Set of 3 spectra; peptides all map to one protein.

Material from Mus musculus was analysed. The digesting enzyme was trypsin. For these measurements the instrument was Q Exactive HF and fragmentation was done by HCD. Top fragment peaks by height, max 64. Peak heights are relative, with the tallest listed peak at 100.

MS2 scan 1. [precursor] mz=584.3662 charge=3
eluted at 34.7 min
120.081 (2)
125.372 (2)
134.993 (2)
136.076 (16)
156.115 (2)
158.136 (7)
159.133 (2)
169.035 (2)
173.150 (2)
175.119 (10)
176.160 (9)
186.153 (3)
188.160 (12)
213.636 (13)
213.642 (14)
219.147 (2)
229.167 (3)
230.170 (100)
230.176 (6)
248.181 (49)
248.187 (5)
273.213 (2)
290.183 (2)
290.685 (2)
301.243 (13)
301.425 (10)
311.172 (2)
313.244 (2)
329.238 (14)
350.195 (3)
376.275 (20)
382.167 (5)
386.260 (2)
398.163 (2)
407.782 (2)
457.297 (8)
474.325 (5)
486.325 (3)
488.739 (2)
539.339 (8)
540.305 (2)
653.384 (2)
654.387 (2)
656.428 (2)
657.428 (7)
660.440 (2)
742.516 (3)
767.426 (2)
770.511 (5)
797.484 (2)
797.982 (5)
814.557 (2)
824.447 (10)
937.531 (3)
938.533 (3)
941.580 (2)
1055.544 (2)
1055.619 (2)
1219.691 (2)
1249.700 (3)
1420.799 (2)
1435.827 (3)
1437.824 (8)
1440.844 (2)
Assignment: (tmt)-VQK(tmt)IGNNYK(tmt) (99%)
Annotation: 376.275 -> y(1), 539.339 -> y(2), 653.384 -> y(3), 767.426 -> y(4), 824.447 -> y(5), 937.531 -> y(6), 329.238 -> b(1), 457.297 -> b(2), 814.557 -> b(3), 407.782 -> b(3)++, 301.243 -> a(1), 656.428 -> QK(tmt)IG internal, 136.076 -> imm(Y), 230.170 -> tag ion, 938.533 -> y(6) 13C

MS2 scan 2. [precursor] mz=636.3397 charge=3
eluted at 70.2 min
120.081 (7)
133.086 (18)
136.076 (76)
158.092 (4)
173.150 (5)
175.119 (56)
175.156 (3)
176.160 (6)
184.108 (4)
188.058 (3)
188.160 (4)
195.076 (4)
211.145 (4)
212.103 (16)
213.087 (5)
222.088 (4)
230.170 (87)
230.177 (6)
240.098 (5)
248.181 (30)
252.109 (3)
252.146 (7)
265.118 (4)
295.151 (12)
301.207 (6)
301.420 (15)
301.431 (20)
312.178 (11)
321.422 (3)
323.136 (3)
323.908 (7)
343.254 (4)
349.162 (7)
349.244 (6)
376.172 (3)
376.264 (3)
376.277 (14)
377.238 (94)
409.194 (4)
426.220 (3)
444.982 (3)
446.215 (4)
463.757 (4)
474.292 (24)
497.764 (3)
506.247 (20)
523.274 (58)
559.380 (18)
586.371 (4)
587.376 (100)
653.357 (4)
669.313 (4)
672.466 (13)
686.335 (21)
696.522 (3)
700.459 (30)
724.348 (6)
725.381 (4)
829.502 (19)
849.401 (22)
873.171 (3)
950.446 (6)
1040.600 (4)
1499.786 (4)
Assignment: (tmt)-FPLIEQTYYPNHR (99%)
Annotation: 175.119 -> y(1), 312.178 -> y(2), 426.220 -> y(3), 523.274 -> y(4), 686.335 -> y(5), 849.401 -> y(6), 950.446 -> y(7), 377.238 -> b(1), 474.292 -> b(2), 587.376 -> b(3), 700.459 -> b(4), 829.502 -> b(5), 158.092 -> y(1)-NH3, 295.151 -> y(2)-NH3, 409.194 -> y(3)-NH3, 506.247 -> y(4)-NH3, 669.313 -> y(5)-NH3, 1040.600 -> b(7)-H2O, 349.244 -> a(1), 559.380 -> a(3), 672.466 -> a(4), 184.108 -> PN-CO internal, 211.145 -> PL internal, 212.103 -> PN internal, 252.109 -> NH internal, 265.118 -> TY internal, 349.162 -> PNH internal, 120.081 -> imm(F), 136.076 -> imm(Y), 230.170 -> tag ion

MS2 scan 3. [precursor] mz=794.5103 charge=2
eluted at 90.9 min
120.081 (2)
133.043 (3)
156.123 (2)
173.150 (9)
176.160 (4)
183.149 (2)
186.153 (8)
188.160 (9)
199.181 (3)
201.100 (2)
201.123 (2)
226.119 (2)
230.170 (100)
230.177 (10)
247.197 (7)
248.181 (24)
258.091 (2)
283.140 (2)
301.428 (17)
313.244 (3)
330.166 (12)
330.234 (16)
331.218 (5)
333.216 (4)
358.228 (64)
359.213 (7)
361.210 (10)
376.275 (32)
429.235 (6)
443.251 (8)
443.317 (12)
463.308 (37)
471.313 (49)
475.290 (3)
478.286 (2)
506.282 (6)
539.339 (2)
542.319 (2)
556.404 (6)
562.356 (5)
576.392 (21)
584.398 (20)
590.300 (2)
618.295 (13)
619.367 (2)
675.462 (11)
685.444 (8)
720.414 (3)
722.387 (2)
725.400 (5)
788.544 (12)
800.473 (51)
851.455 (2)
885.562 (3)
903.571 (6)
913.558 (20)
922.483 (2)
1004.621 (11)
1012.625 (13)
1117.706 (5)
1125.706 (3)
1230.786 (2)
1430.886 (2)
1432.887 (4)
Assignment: (tmt)-QLITDLVISK(tmt) (99%)
Annotation: 376.275 -> y(1), 463.308 -> y(2), 576.392 -> y(3), 675.462 -> y(4), 788.544 -> y(5), 903.571 -> y(6), 1004.621 -> y(7), 1117.706 -> y(8), 1230.786 -> y(9), 358.228 -> b(1), 471.313 -> b(2), 584.398 -> b(3), 685.444 -> b(4), 800.473 -> b(5), 913.558 -> b(6), 1012.625 -> b(7), 1125.706 -> b(8), 885.562 -> y(6)-H2O, 330.234 -> a(1), 443.317 -> a(2), 556.404 -> a(3), 201.123 -> IS internal, 330.166 -> ITD internal, 429.235 -> TDLV internal, 443.251 -> LITD internal, 230.170 -> tag ion

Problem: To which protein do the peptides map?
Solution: Synapsin-2 (Syn2, Q64332).

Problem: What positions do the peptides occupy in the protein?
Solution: FPLIEQTYYPNHR (245-257), VQKIGNNYK (317-325), QLITDLVISK (405-414).

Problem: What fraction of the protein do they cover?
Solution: 5% coverage, from 32 of 586 residues.